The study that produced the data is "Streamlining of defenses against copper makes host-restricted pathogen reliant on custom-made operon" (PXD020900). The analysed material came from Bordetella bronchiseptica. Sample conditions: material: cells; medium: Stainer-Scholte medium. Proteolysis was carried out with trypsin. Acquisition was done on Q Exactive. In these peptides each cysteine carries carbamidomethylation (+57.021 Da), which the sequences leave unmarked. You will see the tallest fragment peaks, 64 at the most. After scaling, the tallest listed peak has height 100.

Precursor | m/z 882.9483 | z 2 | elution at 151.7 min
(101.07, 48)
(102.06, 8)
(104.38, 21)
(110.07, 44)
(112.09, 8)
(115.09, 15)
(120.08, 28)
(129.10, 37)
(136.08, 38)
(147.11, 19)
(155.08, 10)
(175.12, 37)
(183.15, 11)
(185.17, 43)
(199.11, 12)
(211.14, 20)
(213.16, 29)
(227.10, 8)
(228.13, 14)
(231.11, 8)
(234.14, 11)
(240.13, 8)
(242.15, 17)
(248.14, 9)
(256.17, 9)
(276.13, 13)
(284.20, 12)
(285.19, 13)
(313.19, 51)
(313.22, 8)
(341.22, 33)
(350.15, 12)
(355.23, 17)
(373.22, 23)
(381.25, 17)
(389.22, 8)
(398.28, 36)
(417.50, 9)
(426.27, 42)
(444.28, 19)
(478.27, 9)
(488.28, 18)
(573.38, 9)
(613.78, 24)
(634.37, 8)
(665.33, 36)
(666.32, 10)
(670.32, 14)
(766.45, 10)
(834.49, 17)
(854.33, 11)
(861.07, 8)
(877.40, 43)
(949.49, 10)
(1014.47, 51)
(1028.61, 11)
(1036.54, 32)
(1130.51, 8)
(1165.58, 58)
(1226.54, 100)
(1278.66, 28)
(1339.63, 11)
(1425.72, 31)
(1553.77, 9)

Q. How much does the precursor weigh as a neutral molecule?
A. 1763.882 Da, from (m/z − 1.00728) × 2.

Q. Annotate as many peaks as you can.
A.
mz,ion
102.06,immonium E
110.07,immonium H
112.09,immonium R-NH3
115.09,a2
136.08,immonium Y
175.12,y1
242.15,internal ALG
256.17,b3
284.20,internal LGL
285.19,a4
313.19,b4
350.15,internal PDH
355.23,internal ALGL
373.22,y3
381.25,internal GLLP
398.28,a5
426.27,b5
613.78,y10 2+
665.33,y5
670.32,y11 2+
877.40,y7
1014.47,y8
1226.54,y10
1339.63,y11

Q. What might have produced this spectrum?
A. AALGLLPDHPDYEPTR
Certainty: very high, 99%
Likely interfering peptide: LVQFIESDSIRPYAK (2+), giving y1 147.11, b2 213.16, b3 341.22, y4 478.27, b4 488.28, y5 634.37, y7 834.49, y9 1036.54, y10 1165.58, y11 1278.66